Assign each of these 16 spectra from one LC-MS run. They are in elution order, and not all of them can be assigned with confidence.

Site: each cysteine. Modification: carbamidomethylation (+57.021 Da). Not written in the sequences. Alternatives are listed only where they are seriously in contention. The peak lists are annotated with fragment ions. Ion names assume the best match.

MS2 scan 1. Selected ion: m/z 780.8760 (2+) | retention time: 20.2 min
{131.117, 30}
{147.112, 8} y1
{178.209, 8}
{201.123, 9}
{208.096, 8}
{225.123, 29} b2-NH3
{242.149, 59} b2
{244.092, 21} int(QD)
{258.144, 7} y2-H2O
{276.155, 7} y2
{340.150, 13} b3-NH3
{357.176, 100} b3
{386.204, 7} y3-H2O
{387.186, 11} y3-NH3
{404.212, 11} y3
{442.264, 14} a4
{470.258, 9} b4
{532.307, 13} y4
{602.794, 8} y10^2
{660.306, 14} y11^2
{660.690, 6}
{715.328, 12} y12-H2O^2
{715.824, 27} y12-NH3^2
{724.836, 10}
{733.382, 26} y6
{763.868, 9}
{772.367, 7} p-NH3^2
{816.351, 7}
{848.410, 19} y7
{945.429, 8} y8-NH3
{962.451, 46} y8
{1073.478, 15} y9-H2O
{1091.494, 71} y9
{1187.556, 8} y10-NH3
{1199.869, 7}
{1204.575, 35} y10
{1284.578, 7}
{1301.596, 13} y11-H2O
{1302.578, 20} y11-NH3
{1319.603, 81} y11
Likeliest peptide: LQDIENDNSKQEK (99%)
Modified residues: none
Formula: C63H105N19O27
Theoretical neutral mass: 1559.7427 Da
Source protein: ABC transporter related (Fjoh_2454, A5FH35)
Protein positions: 71-83
Protein's organism: Flavobacterium johnsoniae

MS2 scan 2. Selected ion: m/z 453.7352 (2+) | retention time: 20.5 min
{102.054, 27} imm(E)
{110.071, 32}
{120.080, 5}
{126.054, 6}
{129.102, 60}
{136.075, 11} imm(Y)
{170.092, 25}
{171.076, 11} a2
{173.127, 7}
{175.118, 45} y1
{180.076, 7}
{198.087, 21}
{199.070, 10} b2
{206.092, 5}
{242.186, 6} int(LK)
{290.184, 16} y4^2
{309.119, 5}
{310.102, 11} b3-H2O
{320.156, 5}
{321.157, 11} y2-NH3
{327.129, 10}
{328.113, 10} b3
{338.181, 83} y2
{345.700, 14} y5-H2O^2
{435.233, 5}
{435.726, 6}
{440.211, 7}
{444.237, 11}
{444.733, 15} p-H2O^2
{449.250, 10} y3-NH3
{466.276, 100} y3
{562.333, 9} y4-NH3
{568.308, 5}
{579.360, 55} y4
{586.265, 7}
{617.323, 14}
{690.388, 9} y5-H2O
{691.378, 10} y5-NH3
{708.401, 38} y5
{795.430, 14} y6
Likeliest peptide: (pyro)-QSELKYR (99%)
Modified residues: cyclisation to pyroglutamate on the N-terminus
Formula: C40H63N11O13
Theoretical neutral mass: 905.4607 Da

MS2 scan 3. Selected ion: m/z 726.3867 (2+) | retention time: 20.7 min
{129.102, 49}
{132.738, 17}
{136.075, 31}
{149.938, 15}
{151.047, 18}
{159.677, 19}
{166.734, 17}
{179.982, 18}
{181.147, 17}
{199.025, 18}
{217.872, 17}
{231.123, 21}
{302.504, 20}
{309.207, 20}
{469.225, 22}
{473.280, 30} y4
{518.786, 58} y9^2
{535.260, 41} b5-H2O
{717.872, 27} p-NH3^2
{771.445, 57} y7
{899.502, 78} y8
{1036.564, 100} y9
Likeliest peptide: SAEKHQNAIALNR (90%)
Modified residues: none
Formula: C60H102N22O20
Theoretical neutral mass: 1450.7641 Da
Source protein: histidine kinase (Fjoh_0560, A5FMH3)
Protein positions: 285-297
Protein's organism: Flavobacterium johnsoniae

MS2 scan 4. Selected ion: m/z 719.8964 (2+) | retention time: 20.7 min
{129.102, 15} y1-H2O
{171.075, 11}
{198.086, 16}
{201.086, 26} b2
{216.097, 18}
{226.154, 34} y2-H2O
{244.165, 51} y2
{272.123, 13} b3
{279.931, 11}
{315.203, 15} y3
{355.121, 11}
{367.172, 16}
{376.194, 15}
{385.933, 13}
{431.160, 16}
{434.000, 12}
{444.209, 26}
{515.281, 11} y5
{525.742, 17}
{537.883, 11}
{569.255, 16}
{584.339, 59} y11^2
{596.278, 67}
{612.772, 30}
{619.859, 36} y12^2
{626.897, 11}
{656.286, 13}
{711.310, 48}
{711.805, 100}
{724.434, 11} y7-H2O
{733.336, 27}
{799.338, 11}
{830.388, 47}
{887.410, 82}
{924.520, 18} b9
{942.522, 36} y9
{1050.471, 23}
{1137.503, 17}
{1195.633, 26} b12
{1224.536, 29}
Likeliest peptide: AEAPKAEVKAEAPK (90%)
Modified residues: none
Formula: C63H107N17O21
Theoretical neutral mass: 1437.7827 Da
Source protein: Dihydrolipoyllysine-residue succinyltransferase component of 2-oxoglutarate dehydrogenase complex (Fjoh_1255, A5FKI1)
Protein positions: 102-115
Protein's organism: Flavobacterium johnsoniae
Probable co-eluting peptide: QSSSYGPHGYGSGR (2+, m/z 720.32): 216.097 (b2); 376.194 (y4); 596.278 (y6); 733.336 (y7); 830.388 (y8); 887.410 (y9); 1050.471 (y10); 1137.503 (y11); 1224.536 (y12)

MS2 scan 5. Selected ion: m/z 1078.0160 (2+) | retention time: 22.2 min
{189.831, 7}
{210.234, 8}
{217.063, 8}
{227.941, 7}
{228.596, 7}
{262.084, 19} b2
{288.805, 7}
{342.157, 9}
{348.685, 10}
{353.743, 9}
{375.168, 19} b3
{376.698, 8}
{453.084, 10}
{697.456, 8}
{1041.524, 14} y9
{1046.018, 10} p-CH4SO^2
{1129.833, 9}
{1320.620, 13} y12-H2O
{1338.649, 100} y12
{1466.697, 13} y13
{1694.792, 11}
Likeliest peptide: M(ox)NLSNLQPAEGSTHNQNKR (90%)
Modified residues: oxidation on M1
Formula: C86H143N31O32S
Theoretical neutral mass: 2154.0236 Da
Source protein: Large ribosomal subunit protein uL15 (rplO, A5FN02)
Protein positions: 1-19
Protein's organism: Flavobacterium johnsoniae

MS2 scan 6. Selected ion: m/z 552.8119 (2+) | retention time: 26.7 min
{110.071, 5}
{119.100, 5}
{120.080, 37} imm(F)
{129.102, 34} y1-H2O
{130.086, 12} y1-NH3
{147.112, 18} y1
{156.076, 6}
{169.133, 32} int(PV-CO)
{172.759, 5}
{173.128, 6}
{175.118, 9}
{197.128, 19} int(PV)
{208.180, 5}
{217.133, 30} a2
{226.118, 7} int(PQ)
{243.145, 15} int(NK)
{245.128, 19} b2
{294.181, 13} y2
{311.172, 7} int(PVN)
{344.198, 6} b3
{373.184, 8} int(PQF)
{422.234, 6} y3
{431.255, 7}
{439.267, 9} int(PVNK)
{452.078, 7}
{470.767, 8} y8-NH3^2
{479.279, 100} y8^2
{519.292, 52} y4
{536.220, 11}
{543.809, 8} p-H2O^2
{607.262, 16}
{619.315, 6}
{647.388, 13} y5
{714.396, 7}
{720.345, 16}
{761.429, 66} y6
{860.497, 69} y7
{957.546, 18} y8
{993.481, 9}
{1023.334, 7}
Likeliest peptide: FPVNKPQFK (99%)
Modified residues: none
Formula: C54H81N13O12
Theoretical neutral mass: 1103.6128 Da
Source protein: Major facilitator superfamily MFS_1 (Fjoh_2190, A5FHU5)
Protein positions: 180-188
Protein's organism: Flavobacterium johnsoniae
Probable co-eluting peptide: ISSVLAGGSCR (2+, m/z 553.78): 175.118 (y1); 536.220 (y5); 607.262 (y6); 720.345 (y7); 993.481 (y10)

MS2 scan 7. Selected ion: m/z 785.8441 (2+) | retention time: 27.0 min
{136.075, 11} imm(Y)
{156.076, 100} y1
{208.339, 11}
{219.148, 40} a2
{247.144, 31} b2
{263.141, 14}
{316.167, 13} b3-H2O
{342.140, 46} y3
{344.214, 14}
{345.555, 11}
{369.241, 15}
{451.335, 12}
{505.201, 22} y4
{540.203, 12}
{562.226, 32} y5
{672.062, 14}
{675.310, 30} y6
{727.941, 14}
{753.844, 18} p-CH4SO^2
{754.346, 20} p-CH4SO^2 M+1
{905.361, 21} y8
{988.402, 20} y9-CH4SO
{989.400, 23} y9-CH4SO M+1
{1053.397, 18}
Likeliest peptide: VFSGKM(ox)DDIGYGEH (99%)
Modified residues: oxidation on M6
Formula: C68H99N17O24S
Theoretical neutral mass: 1569.6770 Da
Source protein: Cytochrome d ubiquinol oxidase, subunit II (Fjoh_4878, A5FA89)
Protein positions: 345-358
Protein's organism: Flavobacterium johnsoniae

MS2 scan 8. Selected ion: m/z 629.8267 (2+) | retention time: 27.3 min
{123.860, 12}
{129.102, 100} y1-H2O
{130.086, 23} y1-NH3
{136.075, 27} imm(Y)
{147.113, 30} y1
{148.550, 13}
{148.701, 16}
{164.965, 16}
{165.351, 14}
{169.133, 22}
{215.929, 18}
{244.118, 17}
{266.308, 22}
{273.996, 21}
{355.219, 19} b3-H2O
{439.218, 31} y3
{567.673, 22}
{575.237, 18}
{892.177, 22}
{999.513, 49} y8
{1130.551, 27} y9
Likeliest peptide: KMLYNAVYEK (90%)
Modified residues: none
Formula: C58H91N13O16S
Theoretical neutral mass: 1257.6427 Da
Source protein: Lipoprotein (Fjoh_4478, A5FBE8)
Protein positions: 147-156
Protein's organism: Flavobacterium johnsoniae

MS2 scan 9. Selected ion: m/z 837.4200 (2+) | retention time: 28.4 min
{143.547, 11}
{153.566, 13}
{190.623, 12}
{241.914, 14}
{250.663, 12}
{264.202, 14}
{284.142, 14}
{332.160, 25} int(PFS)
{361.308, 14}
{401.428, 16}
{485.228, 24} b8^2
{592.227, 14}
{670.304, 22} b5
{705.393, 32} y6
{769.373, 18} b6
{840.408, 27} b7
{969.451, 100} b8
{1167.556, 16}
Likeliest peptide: NRDHFVAEPFSQVK (90%)
Modified residues: none
Formula: C75H112N22O22
Theoretical neutral mass: 1672.8322 Da
Source protein: NADH-quinone oxidoreductase subunit F (nuoF, A5FKK2)
Protein positions: 434-447
Protein's organism: Flavobacterium johnsoniae

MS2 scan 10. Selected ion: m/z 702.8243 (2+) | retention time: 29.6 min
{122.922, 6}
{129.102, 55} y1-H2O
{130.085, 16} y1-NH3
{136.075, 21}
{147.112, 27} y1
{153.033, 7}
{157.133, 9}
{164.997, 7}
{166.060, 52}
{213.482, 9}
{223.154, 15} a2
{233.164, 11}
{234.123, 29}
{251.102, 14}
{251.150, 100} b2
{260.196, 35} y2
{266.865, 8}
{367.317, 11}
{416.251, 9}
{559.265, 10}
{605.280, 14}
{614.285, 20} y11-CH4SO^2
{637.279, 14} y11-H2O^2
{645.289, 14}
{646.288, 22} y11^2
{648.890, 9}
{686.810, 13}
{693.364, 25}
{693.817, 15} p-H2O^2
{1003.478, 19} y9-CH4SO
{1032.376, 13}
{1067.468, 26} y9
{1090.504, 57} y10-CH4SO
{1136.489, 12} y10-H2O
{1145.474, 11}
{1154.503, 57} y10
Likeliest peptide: IHSGDEIMM(ox)DLK (50%) / IHSGDEIM(ox)MDLK (40%)
Source protein: ATPase AAA-2 domain protein (Fjoh_2583, A5FGR7)
Protein positions: 818-829
Protein's organism: Flavobacterium johnsoniae

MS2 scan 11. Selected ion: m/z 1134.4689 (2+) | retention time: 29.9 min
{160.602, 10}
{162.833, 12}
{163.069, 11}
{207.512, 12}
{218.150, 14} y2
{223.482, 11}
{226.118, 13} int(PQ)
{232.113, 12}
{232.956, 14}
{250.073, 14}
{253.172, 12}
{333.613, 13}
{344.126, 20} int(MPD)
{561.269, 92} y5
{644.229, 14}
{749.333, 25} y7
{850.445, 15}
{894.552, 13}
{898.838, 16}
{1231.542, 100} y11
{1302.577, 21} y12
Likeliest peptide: MTSGDQQM(ox)AAPQQEGMPDMAK (50%) / M(ox)TSGDQQMAAPQQEGMPDMAK (40%)
Source protein: Membrane protein insertase YidC (yidC, A5FHA5)
Protein positions: 524-544
Protein's organism: Flavobacterium johnsoniae

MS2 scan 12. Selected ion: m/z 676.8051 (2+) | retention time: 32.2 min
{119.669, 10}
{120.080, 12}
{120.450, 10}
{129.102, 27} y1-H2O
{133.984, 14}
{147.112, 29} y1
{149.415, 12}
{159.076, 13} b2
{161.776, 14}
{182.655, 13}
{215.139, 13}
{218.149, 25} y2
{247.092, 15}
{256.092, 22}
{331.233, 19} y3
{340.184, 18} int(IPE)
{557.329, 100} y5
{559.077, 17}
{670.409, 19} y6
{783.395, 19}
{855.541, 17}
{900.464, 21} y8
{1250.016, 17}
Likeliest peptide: SAM(ox)M(ox)DDIPELAK (99%)
Modified residues: oxidation on M3 and oxidation on M4
Formula: C55H93N13O22S2
Theoretical neutral mass: 1351.6000 Da
Source protein: Major facilitator superfamily MFS_1 (Fjoh_3842, A5FD67)
Protein positions: 38-49
Protein's organism: Flavobacterium johnsoniae

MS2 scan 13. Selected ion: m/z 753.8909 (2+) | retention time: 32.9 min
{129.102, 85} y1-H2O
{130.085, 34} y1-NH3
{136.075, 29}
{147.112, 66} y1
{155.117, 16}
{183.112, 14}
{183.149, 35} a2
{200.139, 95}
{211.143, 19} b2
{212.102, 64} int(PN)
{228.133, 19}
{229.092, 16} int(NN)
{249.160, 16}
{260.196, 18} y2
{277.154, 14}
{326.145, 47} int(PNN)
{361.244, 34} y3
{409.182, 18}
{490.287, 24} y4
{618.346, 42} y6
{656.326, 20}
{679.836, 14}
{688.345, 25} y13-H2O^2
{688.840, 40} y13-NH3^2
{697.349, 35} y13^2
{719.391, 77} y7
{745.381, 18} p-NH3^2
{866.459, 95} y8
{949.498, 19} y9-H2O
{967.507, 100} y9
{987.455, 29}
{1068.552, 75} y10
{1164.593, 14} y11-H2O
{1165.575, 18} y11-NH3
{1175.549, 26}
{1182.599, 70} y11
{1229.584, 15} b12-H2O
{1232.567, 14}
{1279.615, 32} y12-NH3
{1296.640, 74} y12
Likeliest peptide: LPNNTTFTGAETIK (99%)
Modified residues: none
Formula: C66H107N17O23
Theoretical neutral mass: 1505.7726 Da
Source protein: Gingipain domain-containing protein (Fjoh_1556, A5FJM8)
Protein positions: 396-409
Protein's organism: Flavobacterium johnsoniae

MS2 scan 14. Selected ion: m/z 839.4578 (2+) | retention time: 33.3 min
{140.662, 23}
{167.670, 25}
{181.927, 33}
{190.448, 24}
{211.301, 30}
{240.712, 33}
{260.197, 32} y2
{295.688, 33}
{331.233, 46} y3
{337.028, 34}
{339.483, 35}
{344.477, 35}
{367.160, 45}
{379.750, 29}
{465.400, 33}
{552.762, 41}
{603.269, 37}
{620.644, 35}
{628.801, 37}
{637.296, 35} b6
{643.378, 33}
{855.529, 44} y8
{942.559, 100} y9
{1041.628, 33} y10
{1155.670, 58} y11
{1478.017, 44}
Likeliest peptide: SSGYKNVSPSNIIALK (90%)
Modified residues: none
Formula: C74H124N20O24
Theoretical neutral mass: 1676.9097 Da
Source protein: Peptidase M56, BlaR1 (Fjoh_3210, A5FEY9)
Protein positions: 494-509
Protein's organism: Flavobacterium johnsoniae

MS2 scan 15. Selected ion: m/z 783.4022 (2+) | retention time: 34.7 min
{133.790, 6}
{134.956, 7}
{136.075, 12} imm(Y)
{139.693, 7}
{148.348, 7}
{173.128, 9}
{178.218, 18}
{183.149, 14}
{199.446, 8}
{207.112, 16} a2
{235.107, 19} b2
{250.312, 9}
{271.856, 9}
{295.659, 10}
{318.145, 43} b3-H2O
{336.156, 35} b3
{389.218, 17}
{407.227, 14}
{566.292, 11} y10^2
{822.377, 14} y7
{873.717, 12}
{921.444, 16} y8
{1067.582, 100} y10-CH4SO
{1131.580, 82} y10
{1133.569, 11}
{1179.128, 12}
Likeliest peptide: YATVPIVNM(ox)ESAVR (90%)
Modified residues: oxidation on M9
Formula: C68H112N18O22S
Theoretical neutral mass: 1564.7919 Da
Source protein: N-succinylornithine carbamoyltransferase (argF', A5FEC2)
Protein positions: 132-145
Protein's organism: Flavobacterium johnsoniae

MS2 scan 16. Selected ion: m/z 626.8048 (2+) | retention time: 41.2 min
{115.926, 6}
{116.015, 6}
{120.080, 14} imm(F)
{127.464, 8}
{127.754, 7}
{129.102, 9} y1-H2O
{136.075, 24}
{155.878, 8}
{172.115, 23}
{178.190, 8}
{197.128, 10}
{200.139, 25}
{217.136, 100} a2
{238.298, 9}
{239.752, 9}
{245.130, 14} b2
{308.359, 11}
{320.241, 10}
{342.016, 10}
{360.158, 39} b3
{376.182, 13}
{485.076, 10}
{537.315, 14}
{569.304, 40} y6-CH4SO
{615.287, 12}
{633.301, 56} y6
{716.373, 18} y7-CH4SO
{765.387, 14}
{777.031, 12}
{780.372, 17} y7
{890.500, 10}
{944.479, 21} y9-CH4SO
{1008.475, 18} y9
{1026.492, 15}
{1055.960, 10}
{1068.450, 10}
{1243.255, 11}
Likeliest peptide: MIDLFPM(ox)ANGK (90%)
Modified residues: oxidation on M7
Formula: C55H89N13O16S2
Theoretical neutral mass: 1251.5992 Da
Source protein: RagB/SusD domain protein (Fjoh_4094, A5FCG9)
Protein positions: 347-357
Protein's organism: Flavobacterium johnsoniae

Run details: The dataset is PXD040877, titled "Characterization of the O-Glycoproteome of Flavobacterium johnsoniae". Sample organism: Flavobacterium johnsoniae UW101. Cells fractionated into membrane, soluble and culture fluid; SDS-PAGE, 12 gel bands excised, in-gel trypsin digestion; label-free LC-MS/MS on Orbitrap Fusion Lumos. Experimental condition: strain: UW101; extract: SDS-PAGE gel bands, trypsin digest. Protease used: trypsin. Instrument: Orbitrap Fusion Lumos.